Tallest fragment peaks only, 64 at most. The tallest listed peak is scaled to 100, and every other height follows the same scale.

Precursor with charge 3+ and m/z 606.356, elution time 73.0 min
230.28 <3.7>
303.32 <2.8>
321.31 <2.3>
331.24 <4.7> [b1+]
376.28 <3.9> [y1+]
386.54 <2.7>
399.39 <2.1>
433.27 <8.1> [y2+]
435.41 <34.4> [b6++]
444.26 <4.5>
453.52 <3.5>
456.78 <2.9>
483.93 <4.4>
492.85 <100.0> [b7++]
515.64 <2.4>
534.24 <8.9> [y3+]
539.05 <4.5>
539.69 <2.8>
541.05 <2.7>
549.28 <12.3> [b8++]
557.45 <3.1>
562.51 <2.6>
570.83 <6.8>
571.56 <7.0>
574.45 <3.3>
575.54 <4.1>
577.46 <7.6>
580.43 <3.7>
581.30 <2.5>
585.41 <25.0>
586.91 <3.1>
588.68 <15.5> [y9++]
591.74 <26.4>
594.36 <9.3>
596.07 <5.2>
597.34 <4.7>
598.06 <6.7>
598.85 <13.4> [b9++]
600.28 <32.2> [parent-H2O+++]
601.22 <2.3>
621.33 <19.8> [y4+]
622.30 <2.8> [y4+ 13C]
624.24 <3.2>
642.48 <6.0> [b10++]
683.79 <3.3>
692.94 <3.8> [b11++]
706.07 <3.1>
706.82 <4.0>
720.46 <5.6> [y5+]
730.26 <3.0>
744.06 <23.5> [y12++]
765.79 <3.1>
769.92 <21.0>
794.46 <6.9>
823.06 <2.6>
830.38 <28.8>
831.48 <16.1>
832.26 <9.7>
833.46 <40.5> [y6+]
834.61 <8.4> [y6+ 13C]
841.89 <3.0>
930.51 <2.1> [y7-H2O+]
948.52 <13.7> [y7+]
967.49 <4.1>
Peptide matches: {"(tmt)-TPGRLDDLVSTGK(tmt)": 0.99}
Monoisotopic mass: 1816.0460 Da
Bond coverage: 9 of 12
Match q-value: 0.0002
From protein: ATP-dependent RNA helicase DDX1 (Ddx1, Q91VR5)
Location: 346-358
Organism: Mus musculus
Specificity: one end was not made by the enzyme

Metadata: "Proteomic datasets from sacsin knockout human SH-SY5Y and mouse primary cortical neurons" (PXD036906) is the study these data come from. Sample species: Mus musculus. Peptides were generated by digestion with trypsin. These are CID spectra. Fragment masses are of low resolution, good to about 0.5 m/z.